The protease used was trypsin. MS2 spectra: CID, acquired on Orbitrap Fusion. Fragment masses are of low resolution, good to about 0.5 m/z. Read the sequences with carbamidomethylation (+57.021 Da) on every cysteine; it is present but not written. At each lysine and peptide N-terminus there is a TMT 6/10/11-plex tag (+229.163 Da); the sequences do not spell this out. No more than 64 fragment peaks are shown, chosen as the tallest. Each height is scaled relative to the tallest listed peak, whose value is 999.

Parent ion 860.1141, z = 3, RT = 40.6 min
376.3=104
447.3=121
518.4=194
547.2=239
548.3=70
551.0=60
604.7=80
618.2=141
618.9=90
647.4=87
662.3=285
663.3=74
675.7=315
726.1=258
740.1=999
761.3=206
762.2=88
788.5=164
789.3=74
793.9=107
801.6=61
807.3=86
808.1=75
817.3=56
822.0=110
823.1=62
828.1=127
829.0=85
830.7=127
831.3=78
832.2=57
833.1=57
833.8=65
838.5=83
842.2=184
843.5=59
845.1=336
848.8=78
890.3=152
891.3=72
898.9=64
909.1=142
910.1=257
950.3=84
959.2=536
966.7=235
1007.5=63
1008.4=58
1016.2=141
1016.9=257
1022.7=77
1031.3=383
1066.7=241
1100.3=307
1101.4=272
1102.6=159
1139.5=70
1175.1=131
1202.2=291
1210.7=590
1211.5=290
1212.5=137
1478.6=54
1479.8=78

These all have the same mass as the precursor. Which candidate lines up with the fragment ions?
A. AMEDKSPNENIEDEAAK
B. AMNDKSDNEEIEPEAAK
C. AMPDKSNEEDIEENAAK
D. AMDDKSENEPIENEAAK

Chosen: D (AMDDKSENEPIENEAAK). Matches (b and y ions) = 11 for A, 10 for B, 13 for C and 23 for D.

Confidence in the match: 99%
Peaks accounted for: 740.1 is b9++, 959.2 is y13++, 1031.3 is b14++, 845.1 is b11++, 675.7 is b8++, 1100.3 is y8, 662.3 is b4, 1101.4 is y8 M+1, 1016.9 is y14++, 1066.7 is b15++, 547.2 is b3, 966.7 is b13++, 761.3 is y5, 518.4 is y3, 788.5 is b10++, 890.3 is y6, 618.2 is b7++, 447.3 is y2, 376.3 is y1, 762.2 is y5 M+1, 647.4 is y4, 663.3 is b4 M+1, 891.3 is y6 M+1, 548.3 is b3 M+1, 1139.5 is y16++, 1007.5 is y14-H2O++, 551.0 is y8++, 1478.6 is b9